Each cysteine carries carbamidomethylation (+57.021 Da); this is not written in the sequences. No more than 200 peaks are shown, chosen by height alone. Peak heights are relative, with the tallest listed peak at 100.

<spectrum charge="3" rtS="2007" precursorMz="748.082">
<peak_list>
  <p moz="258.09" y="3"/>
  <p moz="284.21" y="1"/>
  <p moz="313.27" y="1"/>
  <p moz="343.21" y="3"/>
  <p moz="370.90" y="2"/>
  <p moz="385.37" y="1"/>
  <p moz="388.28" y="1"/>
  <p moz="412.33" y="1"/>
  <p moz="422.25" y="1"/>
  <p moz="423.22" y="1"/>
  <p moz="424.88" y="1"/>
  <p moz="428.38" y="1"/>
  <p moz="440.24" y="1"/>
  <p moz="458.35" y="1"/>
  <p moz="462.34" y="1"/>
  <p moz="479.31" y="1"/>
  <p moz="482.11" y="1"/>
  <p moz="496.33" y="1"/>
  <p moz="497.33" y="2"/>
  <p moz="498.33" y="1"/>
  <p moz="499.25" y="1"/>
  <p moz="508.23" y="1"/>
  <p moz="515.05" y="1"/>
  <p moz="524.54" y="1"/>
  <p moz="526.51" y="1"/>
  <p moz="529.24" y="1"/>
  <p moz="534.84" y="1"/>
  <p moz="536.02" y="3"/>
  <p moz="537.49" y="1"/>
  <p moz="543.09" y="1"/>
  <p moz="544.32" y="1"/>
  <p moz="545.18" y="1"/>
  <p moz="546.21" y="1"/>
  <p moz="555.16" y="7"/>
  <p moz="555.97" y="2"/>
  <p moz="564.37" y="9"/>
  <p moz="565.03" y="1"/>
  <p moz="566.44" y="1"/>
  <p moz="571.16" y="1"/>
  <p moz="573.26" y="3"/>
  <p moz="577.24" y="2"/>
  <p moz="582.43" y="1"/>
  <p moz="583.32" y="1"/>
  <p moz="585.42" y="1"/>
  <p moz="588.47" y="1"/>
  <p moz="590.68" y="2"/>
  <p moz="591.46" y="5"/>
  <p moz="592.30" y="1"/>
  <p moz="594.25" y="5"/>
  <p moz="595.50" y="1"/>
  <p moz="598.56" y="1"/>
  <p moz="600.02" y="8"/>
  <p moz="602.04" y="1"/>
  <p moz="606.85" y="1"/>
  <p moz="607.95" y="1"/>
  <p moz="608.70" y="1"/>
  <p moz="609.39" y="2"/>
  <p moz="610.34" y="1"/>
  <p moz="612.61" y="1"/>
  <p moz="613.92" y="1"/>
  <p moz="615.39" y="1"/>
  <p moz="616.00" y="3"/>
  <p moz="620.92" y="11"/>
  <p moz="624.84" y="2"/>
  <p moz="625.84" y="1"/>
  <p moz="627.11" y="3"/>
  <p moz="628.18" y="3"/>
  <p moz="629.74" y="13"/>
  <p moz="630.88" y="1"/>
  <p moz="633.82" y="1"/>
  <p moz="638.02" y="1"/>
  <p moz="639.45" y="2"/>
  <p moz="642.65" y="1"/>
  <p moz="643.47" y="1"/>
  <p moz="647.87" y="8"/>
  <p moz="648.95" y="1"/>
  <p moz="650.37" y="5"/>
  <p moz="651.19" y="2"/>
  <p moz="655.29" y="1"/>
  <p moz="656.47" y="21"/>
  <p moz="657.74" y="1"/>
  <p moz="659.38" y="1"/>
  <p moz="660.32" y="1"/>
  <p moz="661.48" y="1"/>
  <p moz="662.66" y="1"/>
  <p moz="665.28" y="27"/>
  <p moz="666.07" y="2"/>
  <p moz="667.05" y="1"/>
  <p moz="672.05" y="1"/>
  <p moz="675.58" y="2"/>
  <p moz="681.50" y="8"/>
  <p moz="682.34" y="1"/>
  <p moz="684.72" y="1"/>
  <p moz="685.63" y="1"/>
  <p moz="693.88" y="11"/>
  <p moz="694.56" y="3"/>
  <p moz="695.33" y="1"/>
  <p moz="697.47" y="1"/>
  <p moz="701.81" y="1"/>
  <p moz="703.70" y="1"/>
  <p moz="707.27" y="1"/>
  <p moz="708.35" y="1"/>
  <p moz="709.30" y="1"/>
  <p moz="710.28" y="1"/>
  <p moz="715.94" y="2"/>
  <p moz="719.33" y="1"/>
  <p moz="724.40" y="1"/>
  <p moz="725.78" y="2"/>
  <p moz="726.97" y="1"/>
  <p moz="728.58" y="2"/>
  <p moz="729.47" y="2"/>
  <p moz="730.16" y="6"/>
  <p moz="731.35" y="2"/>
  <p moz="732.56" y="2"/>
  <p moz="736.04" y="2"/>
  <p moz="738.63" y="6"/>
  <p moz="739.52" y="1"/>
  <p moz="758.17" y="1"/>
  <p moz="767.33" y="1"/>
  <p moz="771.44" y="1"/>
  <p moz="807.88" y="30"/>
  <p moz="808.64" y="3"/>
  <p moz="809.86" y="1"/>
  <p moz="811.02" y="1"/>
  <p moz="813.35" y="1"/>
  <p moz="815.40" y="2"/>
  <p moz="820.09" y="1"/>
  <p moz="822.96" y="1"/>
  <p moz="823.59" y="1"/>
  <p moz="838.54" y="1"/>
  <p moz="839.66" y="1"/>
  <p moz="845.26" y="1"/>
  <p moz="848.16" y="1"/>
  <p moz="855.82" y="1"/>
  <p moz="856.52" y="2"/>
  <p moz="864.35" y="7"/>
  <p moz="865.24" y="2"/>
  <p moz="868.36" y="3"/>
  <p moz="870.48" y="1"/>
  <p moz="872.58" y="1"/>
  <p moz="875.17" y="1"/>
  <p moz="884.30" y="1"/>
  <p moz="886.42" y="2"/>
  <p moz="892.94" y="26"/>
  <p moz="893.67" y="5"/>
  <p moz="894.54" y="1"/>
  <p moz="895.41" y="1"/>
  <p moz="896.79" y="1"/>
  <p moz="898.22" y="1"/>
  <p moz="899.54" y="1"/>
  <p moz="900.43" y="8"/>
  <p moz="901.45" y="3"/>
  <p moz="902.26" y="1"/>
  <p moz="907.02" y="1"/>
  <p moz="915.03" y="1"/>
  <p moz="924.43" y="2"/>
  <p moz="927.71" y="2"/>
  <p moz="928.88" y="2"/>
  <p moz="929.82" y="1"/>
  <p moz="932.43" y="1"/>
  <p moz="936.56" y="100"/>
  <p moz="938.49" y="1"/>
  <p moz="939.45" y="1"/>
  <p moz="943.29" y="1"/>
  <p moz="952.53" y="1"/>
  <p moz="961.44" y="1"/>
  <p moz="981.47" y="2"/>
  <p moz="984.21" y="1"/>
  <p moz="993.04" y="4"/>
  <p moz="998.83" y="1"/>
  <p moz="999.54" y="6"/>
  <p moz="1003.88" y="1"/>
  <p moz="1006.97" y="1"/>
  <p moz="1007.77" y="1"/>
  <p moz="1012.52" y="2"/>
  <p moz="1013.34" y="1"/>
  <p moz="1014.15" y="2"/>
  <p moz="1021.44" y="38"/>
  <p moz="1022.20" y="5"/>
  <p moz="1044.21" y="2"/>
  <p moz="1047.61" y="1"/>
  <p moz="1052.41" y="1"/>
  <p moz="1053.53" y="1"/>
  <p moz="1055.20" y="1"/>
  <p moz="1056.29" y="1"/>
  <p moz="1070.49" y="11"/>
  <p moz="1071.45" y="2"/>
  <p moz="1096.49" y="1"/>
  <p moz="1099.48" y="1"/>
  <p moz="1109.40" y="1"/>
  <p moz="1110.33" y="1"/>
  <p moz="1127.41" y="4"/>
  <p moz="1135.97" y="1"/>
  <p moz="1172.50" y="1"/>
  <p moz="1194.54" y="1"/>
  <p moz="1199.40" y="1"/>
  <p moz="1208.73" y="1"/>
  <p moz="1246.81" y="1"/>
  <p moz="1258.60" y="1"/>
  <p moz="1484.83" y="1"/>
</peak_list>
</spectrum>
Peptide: SLGISGIDISTQPGASAAIDKIK (0.99)
Modifications: none
Backbone bonds with an ion: 10 of 22
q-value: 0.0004
Protein: Flagellin (hag, A0A136WFM5)
Location: 419-441
Species: Anaerotignum neopropionicum
Observed mass: 2241.224 Da
Peaks accounted for: 258.09 b3 | 343.21 a4 | 536.02 y11^2 | 600.02 y12^2 | 624.84 y19^3 | 628.18 b7 | 650.37 y13^2 | 656.47 y20-18^3 | 681.50 y21^3 | 693.88 y14^2 | 807.88 y16^2 | 856.52 b9 | 864.35 y17^2 | 892.94 y18^2 | 936.56 y19^2 | 993.04 y20^2 | 1021.44 y21^2 | 1070.49 y11 | 1071.45 y11 iso1

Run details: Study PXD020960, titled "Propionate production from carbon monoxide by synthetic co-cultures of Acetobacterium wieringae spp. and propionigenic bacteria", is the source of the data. Species in the dataset: Acetobacterium wieringae and Anaerotignum neopropionicum DSM 3847. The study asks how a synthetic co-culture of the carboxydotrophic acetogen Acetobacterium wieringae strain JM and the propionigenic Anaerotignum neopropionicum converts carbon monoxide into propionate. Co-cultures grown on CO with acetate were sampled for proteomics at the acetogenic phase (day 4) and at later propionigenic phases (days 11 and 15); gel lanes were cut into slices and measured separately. The sample: strain: Acetobacterium wieringae strain JM + Anaerotignum neopropionicum DSM 3847; material: cell pellet; treatment: carbon monoxide with 20 mM acetate; medium: basal medium with 1 mM formate, 0.1 g/L yeast extract, 20 mM acetate, CO/N2/CO2 (50:30:20) headspace; time: day 4; extract: SDS lysate, in-gel trypsin digest; fraction: gel slice 2. The digest was prepared with trypsin. Fragmentation: CID; instrument: LTQ Orbitrap. Fragments were measured at unit resolution, so match them within 0.5 m/z.